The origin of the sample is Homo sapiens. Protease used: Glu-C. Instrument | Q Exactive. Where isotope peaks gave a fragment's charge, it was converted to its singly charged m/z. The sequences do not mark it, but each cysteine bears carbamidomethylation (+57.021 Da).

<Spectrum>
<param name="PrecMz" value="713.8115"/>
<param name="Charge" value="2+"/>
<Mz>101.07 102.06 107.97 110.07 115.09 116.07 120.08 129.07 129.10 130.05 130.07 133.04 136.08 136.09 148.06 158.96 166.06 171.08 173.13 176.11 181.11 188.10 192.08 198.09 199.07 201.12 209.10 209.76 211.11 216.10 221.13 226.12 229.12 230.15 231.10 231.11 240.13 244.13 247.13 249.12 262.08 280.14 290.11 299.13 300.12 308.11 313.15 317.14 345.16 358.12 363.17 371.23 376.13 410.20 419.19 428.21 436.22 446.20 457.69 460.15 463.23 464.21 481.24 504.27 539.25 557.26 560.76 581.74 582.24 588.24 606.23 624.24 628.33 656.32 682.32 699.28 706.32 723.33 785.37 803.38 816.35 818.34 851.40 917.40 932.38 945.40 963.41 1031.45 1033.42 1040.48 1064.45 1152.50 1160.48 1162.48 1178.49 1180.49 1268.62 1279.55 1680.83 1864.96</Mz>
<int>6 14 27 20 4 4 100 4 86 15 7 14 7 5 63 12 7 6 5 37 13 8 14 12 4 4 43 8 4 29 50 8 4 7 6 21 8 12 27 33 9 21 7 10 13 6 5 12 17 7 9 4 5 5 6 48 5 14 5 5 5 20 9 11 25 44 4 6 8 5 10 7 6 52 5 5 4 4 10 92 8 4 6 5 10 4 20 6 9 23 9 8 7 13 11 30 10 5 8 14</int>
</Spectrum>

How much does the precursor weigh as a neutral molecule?
Neutral mass: 1425.608 Da; formula: (m/z − 1.00728) × 2.

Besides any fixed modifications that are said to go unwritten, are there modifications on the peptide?
No.

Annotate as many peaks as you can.
148.06 y1 +E, 247.13 y2 +V, 504.27 y4 +KE, 706.32 y6 +SD, 803.38 y7 +P, 963.41 y8 +C, 1064.45 y9 +T, 1178.49 y10 +N, 249.12 b2 +FT, 363.17 b3 +N, 464.21 b4 +T, 624.24 b5 +C, 1180.49 b10, 1279.55 b11 +V, 130.05 y1-H2O, 229.12 y2-H2O, 785.37 y7-H2O, 945.40 y8-H2O, 1160.48 y10-H2O, 231.11 b2-H2O, 345.16 b3-H2O, 446.20 b4-H2O, 606.23 b5-H2O, 1162.48 b10-H2O, 581.74 b10-H2O++, 582.24 b10-NH3++, 221.13 a2, 436.22 a4, 1152.50 a10, 188.10 TN-CO internal, 198.09 TN-H2O internal, 216.10 TN internal, 244.13 DK internal, 262.08 TC internal, 299.13 TNT-H2O internal, 300.12 PSD internal, 317.14 TNT internal, 358.12 NTC-H2O internal, 376.13 NTC internal, 428.21 PSDK internal, 460.15 CPSD internal, 557.26 PSDKE internal, 656.32 PSDKEV internal, 102.06 imm E, 120.08 imm F, 133.04 imm C(cam)

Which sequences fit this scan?
FTNTCPSDKEVE, high, 99%

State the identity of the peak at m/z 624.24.
m/z 624.24 corresponds to b5, i.e. the first 5 residues (FTNTC), charge 1+.